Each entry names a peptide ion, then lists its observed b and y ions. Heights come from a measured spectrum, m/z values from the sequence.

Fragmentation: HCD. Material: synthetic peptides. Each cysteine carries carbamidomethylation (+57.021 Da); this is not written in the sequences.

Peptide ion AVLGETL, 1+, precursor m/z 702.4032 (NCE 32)
132.10 13 y1+
171.11 100 b2+
233.15 71 y2+
284.20 28 b3+
341.22 34 b4+
362.19 6 y3+
419.21 8 y4+
470.26 23 b5+
532.30 29 y5+
571.31 8 b6+

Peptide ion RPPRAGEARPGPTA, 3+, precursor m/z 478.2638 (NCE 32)
254.16 16 b2+
288.16 11 y3+
289.68 2 b5++
318.19 2 b6++
382.71 14 b7++
418.23 2 b8++
442.23 14 y5+
496.28 5 b9++
541.79 2 y11++
590.32 15 y12++
598.33 3 y6+
638.84 100 y13++
669.37 16 y7+
855.43 3 y9+
926.47 8 y10+

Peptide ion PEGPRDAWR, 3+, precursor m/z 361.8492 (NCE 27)
175.12 8 y1+
227.10 4 b2+
361.20 3 y2+
400.71 3 y6++
429.22 80 y7++
432.24 10 y3+
493.74 100 y8++
547.26 5 y4+

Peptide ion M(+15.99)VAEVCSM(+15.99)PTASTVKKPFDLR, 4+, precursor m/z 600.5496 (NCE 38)
175.12 15 y1+
247.11 19 b2+
288.20 100 y2+
318.15 16 b3+
324.18 3 y5++
388.23 2 y6++
403.23 4 y3+
447.19 37 b4+
452.27 2 y7++
487.28 1 y13+++
546.26 14 b5+
550.30 4 y4+
552.33 1 y9++
595.85 4 y10++
631.37 6 y11++
647.35 57 y5+
681.89 7 y12++
706.29 2 b6+
730.42 26 y13++
775.45 20 y6+
793.32 2 b7+
847.45 1 y15++
903.54 20 y7+
1002.61 8 y8+
1103.66 4 y9+
1190.69 6 y10+
1261.73 4 y11+
1362.77 2 y12+
1459.83 2 y13+

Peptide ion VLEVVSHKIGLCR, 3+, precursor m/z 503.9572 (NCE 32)
175.12 8 y1+
213.16 25 b2+
335.15 3 y2+
342.20 11 b3+
373.72 2 y6++
441.27 2 b4+
442.25 17 y7++
448.23 3 y3+
485.77 24 y8++
505.26 30 y4+
535.30 32 y9++
584.83 37 y10++
618.34 33 y5+
649.36 100 y11++
705.90 45 y12++
746.43 24 y6+
883.49 9 y7+
970.53 14 y8+
1069.59 5 y9+

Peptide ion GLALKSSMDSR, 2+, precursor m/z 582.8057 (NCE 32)
171.11 34 b2+
175.12 7 y1+
242.15 84 b3+
262.15 87 y2+
355.23 8 b4+
377.18 2 y3+
405.69 19 y7++
462.23 13 y8++
483.33 1 b5+
497.75 23 y9++
508.22 4 y4+
554.29 7 y10++
570.36 5 b6+
595.25 17 y5+
657.39 2 b7+
682.28 100 y6+
810.38 70 y7+
903.46 17 b9+
923.46 21 y8+
990.49 1 b10+
994.50 14 y9+

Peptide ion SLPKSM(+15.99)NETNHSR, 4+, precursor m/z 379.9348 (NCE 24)
175.12 3 y1+
200.11 3 y3++
201.12 12 b2+
262.15 4 y2+
307.65 5 y5++
372.18 2 y6++
399.21 4 y3+
407.19 6 y10+++
429.20 2 y7++
439.54 100 y11+++
502.71 2 y8++
513.25 6 y4+
546.23 25 y9++
610.28 10 y10++
614.30 6 y5+
743.34 2 y6+
857.39 3 y7+

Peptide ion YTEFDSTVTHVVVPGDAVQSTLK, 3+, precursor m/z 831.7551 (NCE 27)
147.11 2 y1+
260.20 2 y2+
265.12 29 b2+
361.24 2 y3+
394.16 10 b3+
448.28 4 y4+
508.27 65 y10++
541.23 4 b4+
557.81 9 y11++
576.34 5 y5+
591.26 9 b10++
640.79 18 b11++
656.26 4 b5+
675.40 5 y6+
690.33 10 b12++
725.41 3 y14++
739.86 4 b13++
746.44 7 y7+
775.93 3 y15++
861.47 5 y8+
875.99 3 y17++
918.49 11 y9+
919.50 19 y18++
977.02 20 y19++
1015.54 100 y10+
1050.55 33 y20++
1114.61 22 y11+
1115.07 47 y21++
1117.53 4 b21++
1165.60 17 y22++
1181.51 5 b10+
1213.68 16 y12+
1280.58 7 b11+
1312.75 6 y13+
1379.65 11 b12+
1449.81 3 y14+
1478.72 19 b13+
1550.85 2 y15+

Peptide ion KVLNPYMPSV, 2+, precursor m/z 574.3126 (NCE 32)
118.09 8 y1+
205.12 20 y2+
228.17 2 b2+
276.68 2 b5++
302.17 100 y3+
341.25 3 b3+
358.21 4 b6++
433.21 7 y4+
455.30 16 b4+
552.35 9 b5+
693.33 5 y6+
715.41 22 b6+
846.45 66 b7+
1030.54 5 b9+

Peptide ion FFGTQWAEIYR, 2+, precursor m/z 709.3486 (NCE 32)
175.12 12 y1+
295.14 29 b2+
338.18 15 y2+
352.17 12 b3+
451.27 18 y3+
453.21 4 b4+
483.25 1 y7++
580.31 20 y4+
635.81 1 y10++
651.35 51 y5+
837.43 81 y6+
965.48 35 y7+
1066.53 17 y8+
1123.55 100 y9+
1270.62 8 y10+